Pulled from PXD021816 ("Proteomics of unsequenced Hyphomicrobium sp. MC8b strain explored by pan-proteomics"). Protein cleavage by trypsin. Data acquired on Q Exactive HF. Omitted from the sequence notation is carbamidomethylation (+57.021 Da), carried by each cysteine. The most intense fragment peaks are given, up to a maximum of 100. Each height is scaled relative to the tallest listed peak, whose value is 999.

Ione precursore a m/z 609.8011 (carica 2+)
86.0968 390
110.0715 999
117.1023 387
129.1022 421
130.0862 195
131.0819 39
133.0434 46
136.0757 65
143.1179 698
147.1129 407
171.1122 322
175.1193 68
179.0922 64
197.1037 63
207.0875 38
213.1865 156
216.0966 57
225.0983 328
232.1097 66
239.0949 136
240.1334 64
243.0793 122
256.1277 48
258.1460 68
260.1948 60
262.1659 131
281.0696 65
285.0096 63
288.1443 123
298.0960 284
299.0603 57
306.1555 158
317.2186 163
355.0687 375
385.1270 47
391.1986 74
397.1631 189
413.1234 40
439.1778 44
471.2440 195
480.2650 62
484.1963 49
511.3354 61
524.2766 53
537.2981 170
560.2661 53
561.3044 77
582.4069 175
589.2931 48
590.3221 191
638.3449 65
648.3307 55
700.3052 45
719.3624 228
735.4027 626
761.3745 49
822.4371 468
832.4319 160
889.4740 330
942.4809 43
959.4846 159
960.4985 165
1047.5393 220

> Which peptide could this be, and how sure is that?
VCHSPTGYGLK
Confidence in the match: 0.99
Not ruled out: nothing close

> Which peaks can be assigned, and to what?
- y1, 147.11
- y2, 260.19
- y3, 317.22
- y5, 537.30
- y6, 638.34
- y7, 735.40
- y8, 822.44
- y9, 959.48
- y10²⁺, 560.27
- b3, 397.16
- b4, 484.20
- y1-H2O, 129.10
- y1-NH3, 130.09
- y9-NH3, 942.48
- y9-H2O²⁺, 471.24
- a2, 232.11
- int GL-CO, 143.12
- int GL, 171.11
- int HS-CO, 197.10
- int HS-H2O, 207.09
- int HS, 225.10
- int PTG, 256.13
- int CH, 298.10
- int CHS, 385.13
- int GYGL, 391.20
- int PTGYGL, 589.29
- immonium L/I, 86.10
- immonium H, 110.07
- immonium C(cam), 133.04
- immonium Y, 136.08

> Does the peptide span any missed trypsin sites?
None present.

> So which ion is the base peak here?
The identity of the m/z 110.0715 peak is immonium H: the immonium ion of histidine.

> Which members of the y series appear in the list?
y1, y2, y3, y5, y6, y7, y8, y9 and y10.